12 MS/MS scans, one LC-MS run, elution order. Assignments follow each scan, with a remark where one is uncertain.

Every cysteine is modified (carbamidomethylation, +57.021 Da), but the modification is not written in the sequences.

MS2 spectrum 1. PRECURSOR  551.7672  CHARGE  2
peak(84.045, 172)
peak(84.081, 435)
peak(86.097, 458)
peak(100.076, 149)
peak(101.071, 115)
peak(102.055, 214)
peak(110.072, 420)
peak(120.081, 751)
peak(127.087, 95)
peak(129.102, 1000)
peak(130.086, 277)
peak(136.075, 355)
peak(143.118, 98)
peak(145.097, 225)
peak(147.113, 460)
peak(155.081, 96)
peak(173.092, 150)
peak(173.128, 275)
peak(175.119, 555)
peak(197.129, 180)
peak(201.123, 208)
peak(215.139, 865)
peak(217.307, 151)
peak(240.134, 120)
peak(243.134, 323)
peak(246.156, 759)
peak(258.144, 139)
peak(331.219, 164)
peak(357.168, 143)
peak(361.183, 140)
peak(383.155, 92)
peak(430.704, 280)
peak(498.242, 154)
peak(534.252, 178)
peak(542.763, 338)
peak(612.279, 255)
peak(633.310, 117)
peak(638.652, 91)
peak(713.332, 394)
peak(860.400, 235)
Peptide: ELFTNHDAR [0.99]
Precursor error: -0.4 ppm; Bond coverage: 7 of 8; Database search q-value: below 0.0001; Source protein: Breast cancer anti-estrogen resistance protein 3 homolog (Bcar3, Q9QZK2)
Fragment matches:
| m/z | ion |
|---|---|
| 215.139 | a2 |
| 246.156 | y2 |
| 120.081 | immonium F |
| 175.119 | y1 |
| 86.097 | immonium L/I |
| 110.072 | immonium H |
| 713.332 | y6 |
| 542.763 | precursor-H2O²⁺ |
| 243.134 | b2 |
| 430.704 | y7²⁺ |
| 612.279 | y5 |
| 860.400 | y7 |
| 102.055 | a1 |
| 84.045 | immonium E-H2O |
| 498.242 | y4 |
| 357.168 | y6²⁺ |
| 361.183 | y3 |

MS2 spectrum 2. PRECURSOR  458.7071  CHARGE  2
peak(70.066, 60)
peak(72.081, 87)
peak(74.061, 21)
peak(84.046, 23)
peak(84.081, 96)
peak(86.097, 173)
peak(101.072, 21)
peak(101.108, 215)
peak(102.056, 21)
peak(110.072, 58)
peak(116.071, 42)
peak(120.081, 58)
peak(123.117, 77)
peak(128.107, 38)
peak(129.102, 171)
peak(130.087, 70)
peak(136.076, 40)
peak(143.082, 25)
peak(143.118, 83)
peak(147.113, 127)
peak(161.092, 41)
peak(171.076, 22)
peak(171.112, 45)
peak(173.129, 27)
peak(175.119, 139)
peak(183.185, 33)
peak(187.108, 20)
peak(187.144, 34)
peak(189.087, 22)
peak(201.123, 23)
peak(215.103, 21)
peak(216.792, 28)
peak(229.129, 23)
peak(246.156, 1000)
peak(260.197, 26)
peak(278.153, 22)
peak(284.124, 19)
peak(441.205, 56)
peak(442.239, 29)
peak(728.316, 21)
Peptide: STSFSEMK [0.90]
Precursor error: -1.2 ppm; Bond coverage: 3 of 7; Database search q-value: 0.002; Source protein: Sulfotransferase (Sult6b2, B7ZWN4)
Fragment matches:
| m/z | ion |
|---|---|
| 101.108 | immonium K |
| 129.102 | y1-H2O |
| 147.113 | y1 |
| 84.081 | immonium K-NH3 |
| 130.087 | y1-NH3 |
| 120.081 | immonium F |
| 161.092 | a2 |
| 84.046 | immonium E-H2O |
| 278.153 | y2 |
| 171.076 | b2-H2O |
| 189.087 | b2 |
| 728.316 | y6 |
| 102.056 | immonium E |
| 74.061 | immonium T |

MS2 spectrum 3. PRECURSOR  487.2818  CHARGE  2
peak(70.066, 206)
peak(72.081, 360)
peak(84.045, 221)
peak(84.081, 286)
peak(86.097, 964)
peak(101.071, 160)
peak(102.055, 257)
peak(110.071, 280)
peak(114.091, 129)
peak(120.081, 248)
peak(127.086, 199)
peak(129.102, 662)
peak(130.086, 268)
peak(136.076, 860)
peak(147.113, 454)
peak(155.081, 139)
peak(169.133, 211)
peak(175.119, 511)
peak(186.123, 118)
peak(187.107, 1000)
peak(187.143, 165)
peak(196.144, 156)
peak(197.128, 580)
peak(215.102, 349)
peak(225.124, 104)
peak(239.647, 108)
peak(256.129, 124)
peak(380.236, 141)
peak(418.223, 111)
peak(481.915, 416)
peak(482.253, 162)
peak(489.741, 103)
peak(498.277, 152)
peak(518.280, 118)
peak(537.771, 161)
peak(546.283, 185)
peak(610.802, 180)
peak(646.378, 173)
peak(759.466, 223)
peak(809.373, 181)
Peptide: DVLKEIEK [0.95]
Precursor error: -0.1 ppm; Bond coverage: 4 of 7; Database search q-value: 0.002; Source protein: Rho guanine nucleotide exchange factor 16 (Arhgef16, Q3U5C8)
Fragment matches:
| m/z | ion |
|---|---|
| 187.107 | a2 |
| 86.097 | immonium L/I |
| 129.102 | y1-H2O |
| 147.113 | y1 |
| 72.081 | immonium V |
| 215.102 | b2 |
| 84.081 | immonium K-NH3 |
| 130.086 | y1-NH3 |
| 102.055 | immonium E |
| 759.466 | y6 |
| 84.045 | immonium E-H2O |
| 646.378 | y5 |
| 380.236 | y6²⁺ |
| 518.280 | y4 |

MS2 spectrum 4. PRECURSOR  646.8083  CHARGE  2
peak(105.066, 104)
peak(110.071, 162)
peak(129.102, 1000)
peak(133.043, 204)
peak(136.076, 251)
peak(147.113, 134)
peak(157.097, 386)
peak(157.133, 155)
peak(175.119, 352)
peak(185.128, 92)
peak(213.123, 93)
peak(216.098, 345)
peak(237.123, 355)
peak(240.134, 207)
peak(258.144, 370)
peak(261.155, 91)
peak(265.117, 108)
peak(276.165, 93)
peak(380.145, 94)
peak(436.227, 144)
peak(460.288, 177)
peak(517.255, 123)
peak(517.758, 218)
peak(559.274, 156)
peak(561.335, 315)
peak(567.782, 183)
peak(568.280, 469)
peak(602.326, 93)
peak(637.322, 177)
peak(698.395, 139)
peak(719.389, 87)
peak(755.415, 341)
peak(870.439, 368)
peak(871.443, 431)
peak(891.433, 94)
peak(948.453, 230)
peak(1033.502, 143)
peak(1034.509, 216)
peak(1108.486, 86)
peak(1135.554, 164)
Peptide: ALCGGDCATVLR [0.90]
Precursor error: +0.6 ppm; Bond coverage: 5 of 11; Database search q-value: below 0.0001; Source protein: Family with sequence similarity 98, member C (Fam98c, E9PYD1)
Fragment matches:
| m/z | ion |
|---|---|
| 175.119 | y1 |
| 948.453 | y9 |
| 133.043 | immonium C(cam) |
| 157.133 | a2 |
| 891.433 | y8 |
| 185.128 | b2 |
| 719.389 | y6 |
| 1108.486 | y10 |

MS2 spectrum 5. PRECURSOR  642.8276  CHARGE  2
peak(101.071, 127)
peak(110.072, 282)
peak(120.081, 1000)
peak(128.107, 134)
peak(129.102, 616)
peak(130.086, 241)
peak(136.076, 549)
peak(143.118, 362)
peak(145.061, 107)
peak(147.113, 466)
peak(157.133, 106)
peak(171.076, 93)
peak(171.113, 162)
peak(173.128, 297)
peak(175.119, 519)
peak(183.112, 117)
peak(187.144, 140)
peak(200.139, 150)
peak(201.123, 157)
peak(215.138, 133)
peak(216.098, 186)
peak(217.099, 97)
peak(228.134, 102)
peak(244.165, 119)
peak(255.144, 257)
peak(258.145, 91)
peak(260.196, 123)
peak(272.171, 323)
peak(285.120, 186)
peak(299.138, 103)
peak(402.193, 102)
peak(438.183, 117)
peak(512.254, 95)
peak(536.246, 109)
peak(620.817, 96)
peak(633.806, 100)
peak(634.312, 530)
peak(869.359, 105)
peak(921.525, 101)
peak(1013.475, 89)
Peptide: REFANFTFPR [0.60]
Fragment matches:
| m/z | ion |
|---|---|
| 120.081 | immonium F |
| 634.312 | precursor-NH3²⁺ |
| 175.119 | y1 |
| 272.171 | y2 |
| 255.144 | y2-NH3 |
| 1013.475 | b8 |

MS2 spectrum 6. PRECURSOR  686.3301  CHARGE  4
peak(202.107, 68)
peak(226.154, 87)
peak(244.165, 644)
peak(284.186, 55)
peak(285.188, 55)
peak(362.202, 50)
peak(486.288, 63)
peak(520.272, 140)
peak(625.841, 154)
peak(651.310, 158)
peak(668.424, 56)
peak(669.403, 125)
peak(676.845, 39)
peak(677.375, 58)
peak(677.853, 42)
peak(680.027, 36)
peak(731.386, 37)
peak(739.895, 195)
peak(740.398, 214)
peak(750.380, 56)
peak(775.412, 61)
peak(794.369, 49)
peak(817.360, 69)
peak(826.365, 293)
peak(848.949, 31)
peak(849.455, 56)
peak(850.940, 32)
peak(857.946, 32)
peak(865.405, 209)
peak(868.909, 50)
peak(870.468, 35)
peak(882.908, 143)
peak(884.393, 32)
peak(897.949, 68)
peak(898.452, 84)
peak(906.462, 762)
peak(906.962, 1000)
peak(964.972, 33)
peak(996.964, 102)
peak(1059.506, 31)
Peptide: ATM(ox)TQTEHHHLFSNILDVMSASQK [0.90]
Precursor error: +0.4 ppm; Bond coverage: 7 of 23; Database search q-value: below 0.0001; Source protein: Rho guanine nucleotide exchange factor 16 (Arhgef16, Q3U5C8)
Fragment matches:
| m/z | ion |
|---|---|
| 826.365 | b14²⁺ |
| 865.405 | y8 |
| 651.310 | y6 |
| 882.908 | b15²⁺ |
| 520.272 | y5 |
| 996.964 | b17²⁺ |
| 817.360 | b14-H2O²⁺ |
| 750.380 | y7 |
| 362.202 | y3 |
| 794.369 | b21³⁺ |

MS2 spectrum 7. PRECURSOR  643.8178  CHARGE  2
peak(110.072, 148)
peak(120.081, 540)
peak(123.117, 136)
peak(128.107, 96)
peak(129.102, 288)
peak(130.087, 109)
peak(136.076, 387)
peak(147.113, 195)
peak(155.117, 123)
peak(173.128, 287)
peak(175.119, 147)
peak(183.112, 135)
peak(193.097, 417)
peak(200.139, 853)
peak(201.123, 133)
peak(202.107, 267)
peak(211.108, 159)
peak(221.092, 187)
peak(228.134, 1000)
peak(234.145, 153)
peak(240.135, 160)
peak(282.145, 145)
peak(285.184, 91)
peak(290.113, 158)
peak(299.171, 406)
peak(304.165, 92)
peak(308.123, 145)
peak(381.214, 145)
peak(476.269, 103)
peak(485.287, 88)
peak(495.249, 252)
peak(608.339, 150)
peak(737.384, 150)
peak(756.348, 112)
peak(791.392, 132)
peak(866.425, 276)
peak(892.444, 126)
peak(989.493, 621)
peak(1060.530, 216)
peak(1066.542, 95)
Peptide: GYSIEEGGLFSK [0.99]
Precursor error: +1.6 ppm; Bond coverage: 8 of 11; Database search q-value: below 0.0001
Fragment matches:
| m/z | ion |
|---|---|
| 120.081 | immonium F |
| 193.097 | a2 |
| 136.076 | immonium Y |
| 129.102 | y1-H2O |
| 866.425 | y8 |
| 147.113 | y1 |
| 221.092 | b2 |
| 290.113 | b3-H2O |
| 234.145 | y2 |
| 608.339 | y6 |
| 737.384 | y7 |
| 308.123 | b3 |
| 381.214 | y3 |
| 130.087 | y1-NH3 |
| 1066.542 | y10 |
Probably co-isolated: NLAPTWEELSK, 2+, precursor 644.33. Ions: b2 228.134, b3 299.171, y4 476.269, y6 791.392, y7 892.444, y8 989.493, y9 1060.530

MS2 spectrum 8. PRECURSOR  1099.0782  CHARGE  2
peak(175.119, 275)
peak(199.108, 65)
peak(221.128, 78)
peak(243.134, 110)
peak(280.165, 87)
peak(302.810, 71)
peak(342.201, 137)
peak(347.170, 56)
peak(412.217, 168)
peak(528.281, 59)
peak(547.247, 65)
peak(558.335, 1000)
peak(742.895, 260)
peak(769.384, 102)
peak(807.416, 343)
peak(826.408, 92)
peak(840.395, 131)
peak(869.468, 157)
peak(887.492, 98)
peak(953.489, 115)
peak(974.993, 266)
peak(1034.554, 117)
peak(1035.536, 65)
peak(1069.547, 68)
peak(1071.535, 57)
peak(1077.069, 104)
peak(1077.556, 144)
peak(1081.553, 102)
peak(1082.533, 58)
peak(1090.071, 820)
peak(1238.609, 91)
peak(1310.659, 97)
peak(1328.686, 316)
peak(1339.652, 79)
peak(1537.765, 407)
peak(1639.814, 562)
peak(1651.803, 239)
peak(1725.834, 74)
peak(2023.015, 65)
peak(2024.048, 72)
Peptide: EIVIEERPSQELTDLNGVR [0.99]
Precursor error: +1.5 ppm; Bond coverage: 9 of 18; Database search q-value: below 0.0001; Source protein: Methylthioribose-1-phosphate isomerase (Mri1, Q9CQT1)
Fragment matches:
| m/z | ion |
|---|---|
| 558.335 | y5 |
| 1090.071 | precursor-H2O²⁺ |
| 1639.814 | b14 |
| 807.416 | y14²⁺ |
| 1328.686 | y12 |
| 175.119 | y1 |
| 742.895 | y13²⁺ |
| 869.468 | b7 |
| 342.201 | b3 |
| 1034.554 | y18²⁺ |
| 953.489 | b17-H2O²⁺ |
| 243.134 | b2 |
| 887.492 | y8 |
| 1310.659 | b11 |
| 1725.834 | y15-NH3 |
| 1035.536 | b9-H2O |
| 2023.015 | b18 |

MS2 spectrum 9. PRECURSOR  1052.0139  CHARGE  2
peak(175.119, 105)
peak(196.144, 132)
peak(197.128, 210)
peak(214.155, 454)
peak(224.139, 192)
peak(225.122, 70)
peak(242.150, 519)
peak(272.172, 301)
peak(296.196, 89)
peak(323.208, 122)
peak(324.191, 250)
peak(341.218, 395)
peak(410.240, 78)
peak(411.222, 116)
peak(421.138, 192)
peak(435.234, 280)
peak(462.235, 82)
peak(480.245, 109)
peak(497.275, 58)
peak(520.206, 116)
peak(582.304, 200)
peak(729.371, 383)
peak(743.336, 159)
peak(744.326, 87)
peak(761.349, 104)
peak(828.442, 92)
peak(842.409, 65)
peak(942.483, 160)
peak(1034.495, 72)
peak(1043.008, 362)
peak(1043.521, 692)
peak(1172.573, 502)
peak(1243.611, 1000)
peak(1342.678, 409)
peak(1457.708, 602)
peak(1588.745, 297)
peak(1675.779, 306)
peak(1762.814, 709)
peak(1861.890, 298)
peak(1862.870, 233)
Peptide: QLVSSMDVAETNVFFYPR [0.99]
Precursor error: -0.5 ppm; Bond coverage: 16 of 17; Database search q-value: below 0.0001; Source protein: SEC24 homolog C, COPII coat complex component (Sec24c, G3X972)
Fragment matches:
| m/z | ion |
|---|---|
| 1243.611 | y10 |
| 1762.814 | y15 |
| 1043.521 | y8 |
| 1457.708 | y12 |
| 242.150 | b2 |
| 1172.573 | y9 |
| 214.155 | a2 |
| 1342.678 | y11 |
| 341.218 | b3 |
| 729.371 | y5 |
| 1043.008 | precursor-H2O²⁺ |
| 1675.779 | y14 |
| 272.172 | y2 |
| 1861.890 | y16 |
| 1588.745 | y13 |
| 435.234 | y3 |
| 324.191 | b3-NH3 |
| 582.304 | y4 |
| 421.138 | SSMD internal |
| 224.139 | b2-H2O |
| 942.483 | y7 |
| 743.336 | b7-H2O |
| 323.208 | b3-H2O |
| 411.222 | b4-NH3 |
| 175.119 | y1 |
| 761.349 | b7 |
| 828.442 | y6 |
| 744.326 | b7-NH3 |
| 462.235 | TNVF internal |
| 410.240 | b4-H2O |
| 225.122 | b2-NH3 |
| 842.409 | b8-H2O |
| 497.275 | b5-H2O |

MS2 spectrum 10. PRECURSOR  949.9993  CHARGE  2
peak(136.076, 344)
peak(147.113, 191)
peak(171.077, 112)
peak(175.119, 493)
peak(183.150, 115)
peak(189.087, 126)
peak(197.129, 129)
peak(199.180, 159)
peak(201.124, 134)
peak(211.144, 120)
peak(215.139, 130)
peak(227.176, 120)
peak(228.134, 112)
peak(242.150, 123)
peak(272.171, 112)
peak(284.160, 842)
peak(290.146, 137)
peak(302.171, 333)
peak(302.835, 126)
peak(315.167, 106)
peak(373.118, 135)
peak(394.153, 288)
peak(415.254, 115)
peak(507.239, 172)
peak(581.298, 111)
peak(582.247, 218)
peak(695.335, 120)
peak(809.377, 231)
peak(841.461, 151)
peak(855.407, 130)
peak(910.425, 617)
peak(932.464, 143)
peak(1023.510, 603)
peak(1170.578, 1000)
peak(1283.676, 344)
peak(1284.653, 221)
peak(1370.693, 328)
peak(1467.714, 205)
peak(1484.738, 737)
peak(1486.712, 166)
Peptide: STLINSLFLTNLYEDR [0.99]
Precursor error: +2.9 ppm; Bond coverage: 12 of 15; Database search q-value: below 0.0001; Source protein: Septin-1 (Septin1, P42209)
Fragment matches:
| m/z | ion |
|---|---|
| 1170.578 | y9 |
| 284.160 | b3-H2O |
| 1484.738 | y12 |
| 910.425 | y7 |
| 1023.510 | y8 |
| 175.119 | y1 |
| 136.076 | immonium Y |
| 302.171 | b3 |
| 1370.693 | y11 |
| 809.377 | y6 |
| 582.247 | y4 |
| 1467.714 | y12-NH3 |
| 199.180 | LI-CO internal |
| 290.146 | y2 |
| 201.124 | SL internal |
| 215.139 | TL internal |
| 197.129 | TL-H2O internal |
| 189.087 | b2 |
| 227.176 | LI internal |
| 695.335 | y5 |
| 415.254 | b4 |
| 171.077 | b2-H2O |
| 228.134 | IN internal |
| 315.167 | INS internal |

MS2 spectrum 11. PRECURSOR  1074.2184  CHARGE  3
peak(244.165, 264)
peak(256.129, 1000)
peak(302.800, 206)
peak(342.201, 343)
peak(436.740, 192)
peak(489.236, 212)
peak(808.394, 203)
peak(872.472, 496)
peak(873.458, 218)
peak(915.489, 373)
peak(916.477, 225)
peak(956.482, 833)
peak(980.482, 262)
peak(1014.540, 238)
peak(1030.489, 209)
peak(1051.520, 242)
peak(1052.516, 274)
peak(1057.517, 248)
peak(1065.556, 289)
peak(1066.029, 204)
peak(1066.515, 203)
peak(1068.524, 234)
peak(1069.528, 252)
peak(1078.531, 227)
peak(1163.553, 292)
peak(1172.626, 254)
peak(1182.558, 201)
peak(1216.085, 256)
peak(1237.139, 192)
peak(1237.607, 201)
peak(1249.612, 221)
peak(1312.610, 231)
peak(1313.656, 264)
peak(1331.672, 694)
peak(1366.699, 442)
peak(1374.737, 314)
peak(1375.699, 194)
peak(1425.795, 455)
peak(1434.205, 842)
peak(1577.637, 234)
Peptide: VLEM(ox)PYQGGELSMVILLPKDIEDESTGLK [0.60]
Fragment matches:
| m/z | ion |
|---|---|
| 1331.672 | y12 |
| 1366.699 | y25²⁺ |
| 342.201 | b3 |
| 1313.656 | y12-H2O |
| 1172.626 | y22²⁺ |
| 489.236 | b4 |

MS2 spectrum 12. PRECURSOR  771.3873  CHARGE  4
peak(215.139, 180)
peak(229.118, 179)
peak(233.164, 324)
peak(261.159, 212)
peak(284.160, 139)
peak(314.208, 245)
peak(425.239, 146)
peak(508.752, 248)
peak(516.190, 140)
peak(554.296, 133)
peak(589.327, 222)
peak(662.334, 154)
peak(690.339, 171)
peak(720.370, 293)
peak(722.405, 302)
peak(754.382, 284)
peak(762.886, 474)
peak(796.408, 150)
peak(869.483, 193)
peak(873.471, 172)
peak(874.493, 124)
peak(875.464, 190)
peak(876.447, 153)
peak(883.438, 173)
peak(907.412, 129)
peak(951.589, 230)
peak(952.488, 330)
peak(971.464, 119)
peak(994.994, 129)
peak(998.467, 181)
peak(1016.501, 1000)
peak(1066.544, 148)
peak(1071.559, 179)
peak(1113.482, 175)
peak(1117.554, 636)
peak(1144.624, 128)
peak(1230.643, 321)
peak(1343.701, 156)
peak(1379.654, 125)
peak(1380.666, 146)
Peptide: FLEPIFQPTSDDVTISYLPLAHM(ox)FER [0.60]
Fragment matches:
| m/z | ion |
|---|---|
| 1016.501 | y8 |
| 233.164 | a2 |
| 508.752 | y8²⁺ |
| 314.208 | VTI internal |
| 261.159 | b2 |
| 875.464 | b7 |
| 690.339 | y11²⁺ |
| 516.190 | PTSDD internal |
Probably co-isolated: GTGALIYVIDAQDDYMEALTR, 3+, precursor 772.38. Ions: y5 589.327, y6 720.370, y7 883.438, y9 1113.482

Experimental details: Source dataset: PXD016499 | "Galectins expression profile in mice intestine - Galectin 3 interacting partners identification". The material is from Mus musculus. The sample: strain: C57BL/6; material: jejunum enterocytes. Proteins were subjected to digestion with trypsin. Fragmentation type: HCD.